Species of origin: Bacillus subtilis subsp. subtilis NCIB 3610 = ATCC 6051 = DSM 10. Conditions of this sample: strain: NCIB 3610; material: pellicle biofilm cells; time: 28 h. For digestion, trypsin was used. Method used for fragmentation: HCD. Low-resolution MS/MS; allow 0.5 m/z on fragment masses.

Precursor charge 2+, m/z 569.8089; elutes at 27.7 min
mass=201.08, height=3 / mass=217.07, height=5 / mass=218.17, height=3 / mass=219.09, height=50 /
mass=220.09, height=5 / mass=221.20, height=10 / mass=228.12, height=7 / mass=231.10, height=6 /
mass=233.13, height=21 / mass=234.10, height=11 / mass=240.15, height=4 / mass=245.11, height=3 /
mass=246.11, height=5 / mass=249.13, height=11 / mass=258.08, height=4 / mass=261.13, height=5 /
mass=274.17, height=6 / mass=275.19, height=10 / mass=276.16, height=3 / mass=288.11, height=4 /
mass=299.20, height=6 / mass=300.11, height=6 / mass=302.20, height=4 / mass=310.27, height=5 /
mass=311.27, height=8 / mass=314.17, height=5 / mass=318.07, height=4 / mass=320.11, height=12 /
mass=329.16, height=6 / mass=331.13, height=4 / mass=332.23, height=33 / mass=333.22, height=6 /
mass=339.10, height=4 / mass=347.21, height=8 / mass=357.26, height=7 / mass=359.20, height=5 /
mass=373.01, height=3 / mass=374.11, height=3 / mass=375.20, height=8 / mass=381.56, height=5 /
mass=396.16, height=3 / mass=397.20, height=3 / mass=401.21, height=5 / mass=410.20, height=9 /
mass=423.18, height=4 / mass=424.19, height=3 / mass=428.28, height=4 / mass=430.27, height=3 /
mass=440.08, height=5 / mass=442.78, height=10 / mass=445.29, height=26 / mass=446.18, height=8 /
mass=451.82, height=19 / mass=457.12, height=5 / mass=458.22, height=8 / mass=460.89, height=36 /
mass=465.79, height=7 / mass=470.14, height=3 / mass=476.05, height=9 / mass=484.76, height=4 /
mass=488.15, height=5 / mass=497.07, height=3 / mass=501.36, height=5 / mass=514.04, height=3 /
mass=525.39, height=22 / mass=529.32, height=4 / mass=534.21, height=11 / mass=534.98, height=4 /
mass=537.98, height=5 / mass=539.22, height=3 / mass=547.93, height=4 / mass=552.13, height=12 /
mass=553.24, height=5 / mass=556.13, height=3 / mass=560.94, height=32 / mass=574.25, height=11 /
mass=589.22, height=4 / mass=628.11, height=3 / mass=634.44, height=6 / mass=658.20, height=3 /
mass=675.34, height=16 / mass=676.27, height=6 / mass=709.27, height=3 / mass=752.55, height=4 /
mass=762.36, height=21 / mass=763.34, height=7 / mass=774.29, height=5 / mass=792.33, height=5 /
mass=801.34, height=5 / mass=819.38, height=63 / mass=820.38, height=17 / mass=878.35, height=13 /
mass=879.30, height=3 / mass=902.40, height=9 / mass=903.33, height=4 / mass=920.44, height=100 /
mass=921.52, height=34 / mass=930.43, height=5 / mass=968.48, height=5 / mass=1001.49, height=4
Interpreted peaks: 275.19 y2; 332.23 y3; 445.29 y4; 574.25 y5; 675.34 y6; 762.36 y7; 819.38 y8; 410.20 y8++; 920.44 y9; 460.89 y9++; 534.21 y10++; 219.09 b2; 320.11 b3; 258.08 y2-NH3; 314.17 y3-H2O; 428.28 y4-NH3; 902.40 y9-H2O; 451.82 y9-H2O++; 525.39 y10-H2O++; 201.08 b2-H2O; 359.20 b4-H2O; 560.94 prec-H2O++; 763.34 y7 isotope; 820.38 y8 isotope; 921.52 y9 isotope
Proposed sequence: AFTGSTEIGKK 0.99
Chemical formula: C50H83N13O17
Calculated monoisotopic mass: 1137.6030 Da
Precursor mass error: +0.2 ppm
Matched intensity: 57%
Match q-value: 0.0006
Neutral mass: 1137.603 Da
Termini: one end was not made by the enzyme
Stretches of unproven order: none